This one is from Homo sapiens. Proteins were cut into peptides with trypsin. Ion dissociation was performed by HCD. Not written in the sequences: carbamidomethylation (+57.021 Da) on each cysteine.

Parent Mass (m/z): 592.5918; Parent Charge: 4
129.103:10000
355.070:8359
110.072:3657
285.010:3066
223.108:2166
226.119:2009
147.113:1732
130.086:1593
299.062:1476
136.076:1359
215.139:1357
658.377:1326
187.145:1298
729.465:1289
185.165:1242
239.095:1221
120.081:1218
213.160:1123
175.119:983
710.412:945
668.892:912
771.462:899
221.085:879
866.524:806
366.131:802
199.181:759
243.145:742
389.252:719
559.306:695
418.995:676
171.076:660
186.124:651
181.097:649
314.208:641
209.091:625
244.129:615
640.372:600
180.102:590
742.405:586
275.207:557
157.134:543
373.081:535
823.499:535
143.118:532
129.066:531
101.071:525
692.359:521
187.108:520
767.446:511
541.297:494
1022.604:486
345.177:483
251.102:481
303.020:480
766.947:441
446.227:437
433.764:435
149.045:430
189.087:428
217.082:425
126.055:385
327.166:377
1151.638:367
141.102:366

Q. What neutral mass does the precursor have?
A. The neutral mass is 2366.338 Da, from (m/z − 1.00728) × 4.

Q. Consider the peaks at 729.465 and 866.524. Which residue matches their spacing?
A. A residue mass of 137.059, that of histidine (H), matches the observed gap of 137.059.

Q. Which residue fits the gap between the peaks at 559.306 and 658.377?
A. Difference 99.071, in line with valine (V) (residue mass 99.068).

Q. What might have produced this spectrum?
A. TDKTLVLLM(+15.99)GKEGVHGGLINKK
Probability correct: 99%

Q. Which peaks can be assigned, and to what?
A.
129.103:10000 [y1-H2O]
355.070:8359 [unassigned]
110.072:3657 [imm. H]
285.010:3066 [unassigned]
223.108:2166 [unassigned]
226.119:2009 [unassigned]
147.113:1732 [y1]
130.086:1593 [y1-NH3]
299.062:1476 [unassigned]
136.076:1359 [unassigned]
215.139:1357 [unassigned]
658.377:1326 [b6]
187.145:1298 [unassigned]
729.465:1289 [y7]
185.165:1242 [unassigned]
239.095:1221 [unassigned]
120.081:1218 [unassigned]
213.160:1123 [unassigned]
175.119:983 [unassigned]
710.412:945 [y14-CH4SO++]
668.892:912 [y13++]
771.462:899 [b7]
221.085:879 [unassigned]
866.524:806 [y8]
366.131:802 [unassigned]
199.181:759 [unassigned]
243.145:742 [unassigned]
389.252:719 [y3]
559.306:695 [b5]
418.995:676 [unassigned]
171.076:660 [unassigned]
186.124:651 [unassigned]
181.097:649 [unassigned]
314.208:641 [int TLV]
209.091:625 [unassigned]
244.129:615 [unassigned]
640.372:600 [y12++]
180.102:590 [unassigned]
742.405:586 [y14++]
275.207:557 [y2]
157.134:543 [unassigned]
373.081:535 [unassigned]
823.499:535 [unassigned]
143.118:532 [unassigned]
129.066:531 [unassigned]
101.071:525 [unassigned]
692.359:521 [unassigned]
187.108:520 [unassigned]
767.446:511 [unassigned]
541.297:494 [b5-H2O]
1022.604:486 [y10]
345.177:483 [b3]
251.102:481 [unassigned]
303.020:480 [unassigned]
766.947:441 [unassigned]
446.227:437 [b4]
433.764:435 [y8++]
149.045:430 [unassigned]
189.087:428 [a2]
217.082:425 [b2]
126.055:385 [unassigned]
327.166:377 [b3-H2O]
1151.638:367 [y11]
141.102:366 [unassigned]

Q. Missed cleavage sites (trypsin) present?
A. Cleavage did not occur after K3, K11 and K21; the total is 3.

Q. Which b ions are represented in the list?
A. b2, b3, b4, b5, b6 and b7.

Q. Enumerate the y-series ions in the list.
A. y1, y2, y3, y7, y8, y10, y11, y12, y13 and y14.

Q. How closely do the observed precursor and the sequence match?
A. The deviation from the calculated m/z of 592.5912 is +1.1 ppm.